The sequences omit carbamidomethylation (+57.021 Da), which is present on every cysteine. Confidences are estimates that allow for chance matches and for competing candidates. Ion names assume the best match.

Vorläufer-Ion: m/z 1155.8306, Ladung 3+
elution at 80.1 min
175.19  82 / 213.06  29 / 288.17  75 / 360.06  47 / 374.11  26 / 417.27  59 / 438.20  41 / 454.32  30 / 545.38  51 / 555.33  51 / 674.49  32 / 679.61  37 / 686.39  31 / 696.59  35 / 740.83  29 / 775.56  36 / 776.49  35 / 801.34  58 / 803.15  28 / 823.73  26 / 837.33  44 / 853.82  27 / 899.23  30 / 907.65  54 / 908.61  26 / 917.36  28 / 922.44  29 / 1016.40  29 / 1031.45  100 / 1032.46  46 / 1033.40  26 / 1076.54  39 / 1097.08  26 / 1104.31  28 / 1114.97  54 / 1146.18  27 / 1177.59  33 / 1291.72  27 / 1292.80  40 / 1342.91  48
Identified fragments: y1 175.19 | y2 288.17 | y3 417.27 | y4 545.38 | y5 674.49 | y6 775.56 | y9 1076.54 | y10 1177.59 | y12 1291.72 | b7 686.39 | b10 917.36 | b11 1031.45 | b19-H2O²⁺ 907.65 | b11 iso1 1032.46
Putative peptide: EGATDPDSGSNPTDDGSIDMLVGGTDDATEQEIR [probable, 90%]
Mods: none; Theoretical neutral mass: 3464.4645 Da; Precursor mass error: +1.6 ppm; Intensity explained: 43%; Bond coverage: 12 of 33; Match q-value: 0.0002; Order taken from the database: E1-D7, S8-S10, P12-V22, D26-A28

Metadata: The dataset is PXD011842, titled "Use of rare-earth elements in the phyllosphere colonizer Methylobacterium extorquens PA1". Sample source (organism): Methylorubrum extorquens PA1. Recorded for this sample: strain: PA1; material: bacterial cells. The peptides result from digestion with trypsin. Acquired on Orbitrap Fusion with HCD. Fragment m/z values are accurate only to about 0.5.